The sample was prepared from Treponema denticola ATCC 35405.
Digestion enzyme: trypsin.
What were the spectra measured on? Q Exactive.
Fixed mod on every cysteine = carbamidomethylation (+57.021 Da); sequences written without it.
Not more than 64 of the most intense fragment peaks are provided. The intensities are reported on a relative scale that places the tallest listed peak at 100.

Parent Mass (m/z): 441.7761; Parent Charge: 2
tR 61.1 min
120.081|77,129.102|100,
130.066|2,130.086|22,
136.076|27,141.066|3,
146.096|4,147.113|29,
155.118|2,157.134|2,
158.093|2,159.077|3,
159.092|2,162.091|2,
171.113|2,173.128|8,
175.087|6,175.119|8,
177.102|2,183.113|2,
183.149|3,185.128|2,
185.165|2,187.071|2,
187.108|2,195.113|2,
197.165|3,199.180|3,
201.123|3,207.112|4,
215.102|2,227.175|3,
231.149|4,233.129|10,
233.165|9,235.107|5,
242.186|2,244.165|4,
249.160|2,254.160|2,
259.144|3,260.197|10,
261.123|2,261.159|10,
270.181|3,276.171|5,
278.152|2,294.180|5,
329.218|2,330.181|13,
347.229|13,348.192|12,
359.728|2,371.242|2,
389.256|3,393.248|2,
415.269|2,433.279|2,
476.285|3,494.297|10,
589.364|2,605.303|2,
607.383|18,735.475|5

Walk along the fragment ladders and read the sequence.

Since the precursor at m/z 441.7761 has charge 2+, its neutral mass is 881.538 Da.

y series, C-terminal residue first, counted from water plus a proton (19.018):
y1 147.113: +128.095 = K
y2 260.197: +113.084 = L/I
y3 347.229: +87.032 = S
y4 494.297: +147.068 = F
y5 607.383: +113.086 = L/I
y6 735.475: +128.092 = K
From the last y ion up to MH+: 147.07 = F

The b ions, taken from the N-terminus, build up from a proton (1.007):
b2 276.171: +275.164 = a gap (could be F + K, in either order)
b3 389.256: +113.085 = L/I

The match is FKLFSIK (calculated mass 881.537 Da). Caveat: nothing in these steps tells L from I.

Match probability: 99%
Ion assignments:
147.113	y_1
260.197	y_2
347.229	y_3
494.297	y_4
607.383	y_5
735.475	y_6
276.171	b_2
389.256	b_3
129.102	y_1-H2O
130.086	y_1-NH3
242.186	y_2-H2O
329.218	y_3-H2O
476.285	y_4-H2O
359.728	y_6-NH3^2
259.144	b_2-NH3
371.242	b_3-H2O
173.128	internal SI-CO
183.113	internal SI-H2O
201.123	internal SI
207.112	internal FS-CO
233.165	internal LF-CO
235.107	internal FS
261.159	internal LF
330.181	internal LFS-H2O
348.192	internal LFS
120.081	imm F